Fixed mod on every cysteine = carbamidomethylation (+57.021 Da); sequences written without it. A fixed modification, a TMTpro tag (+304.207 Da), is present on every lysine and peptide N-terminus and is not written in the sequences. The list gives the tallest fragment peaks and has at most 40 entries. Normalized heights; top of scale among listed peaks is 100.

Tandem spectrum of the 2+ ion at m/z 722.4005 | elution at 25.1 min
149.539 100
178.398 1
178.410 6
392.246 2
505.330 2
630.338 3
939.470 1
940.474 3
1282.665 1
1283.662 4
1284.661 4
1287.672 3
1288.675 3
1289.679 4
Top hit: SLPPDMVAGPR (confidence 90%)
Chemical formula: C57[13C]7H107N15[15N]2O18S
Precursor mass error: -0.8 ppm
Intensity explained: 6%
Bonds covered: 3 of 10
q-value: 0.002
Source protein: Tyrosine-protein phosphatase non-receptor type 23 (PTPN23, Q9H3S7)
Position in protein: 747-757
Species: Homo sapiens
Neutral mass: 1442.786 Da
Peak annotations:
392.246 → b1
505.330 → b2
630.338 → y6
939.470 → y9

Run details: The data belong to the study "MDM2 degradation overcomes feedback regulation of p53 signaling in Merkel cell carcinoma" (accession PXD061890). The sample under study is from Homo sapiens. The study tests whether degrading MDM2 (KTX-049, KT-253) activates p53 more potently than inhibiting it (DS-3032) in Merkel cell carcinoma. In this dataset, virus-positive MCC cell lines MKL-1 and WaGa were treated in triplicate with DMSO, KTX-049 or DS-3032 for 1 or 24 h. Their proteomes were profiled by TMT multiplexing, with each run being one fraction of a cell-line plex. Digestion was done with trypsin. The instrument in this experiment was Orbitrap Fusion Lumos; ions were fragmented by HCD.